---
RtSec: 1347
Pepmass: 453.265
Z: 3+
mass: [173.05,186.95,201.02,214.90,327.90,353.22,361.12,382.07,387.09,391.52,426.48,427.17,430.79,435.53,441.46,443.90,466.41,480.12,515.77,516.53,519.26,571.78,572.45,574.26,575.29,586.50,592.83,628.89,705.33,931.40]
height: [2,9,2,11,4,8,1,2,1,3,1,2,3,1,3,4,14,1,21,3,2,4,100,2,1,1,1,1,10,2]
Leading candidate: TLLVASENGLGKR [firm]
Modifications: none; Bond coverage: 4 of 12; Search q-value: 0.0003; Protein: DNA topoisomerase (ATP-hydrolyzing) (Amuc_1286, B2URM6); Position in protein: 746-758; Protein's organism: Akkermansia muciniphila; Neutral mass: 1356.773 Da; Order taken from the database: T1-L2, S6-R13
Assignments: 430.79 (y8++), 931.40 (y9), 466.41 (y9++), 515.77 (y10++), 572.45 (y11++), 214.90 (b2), 327.90 (b3), 427.17 (b4), 186.95 (a2)

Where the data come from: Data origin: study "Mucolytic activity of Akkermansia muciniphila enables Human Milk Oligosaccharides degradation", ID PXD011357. The sample analysed here came from Akkermansia muciniphila ATCC BAA-835. Conditions of this sample: strain: Muc T (ATCC BAA-835); material: cells; genotype: wild type; medium: basal medium with 0.5% purified mucin; time: 15 h. The enzyme used for digestion was trypsin. Tandem mass spectra were obtained on LTQ Orbitrap by means of CID fragmentation. Expect fragment mass errors of up to 0.5 m/z.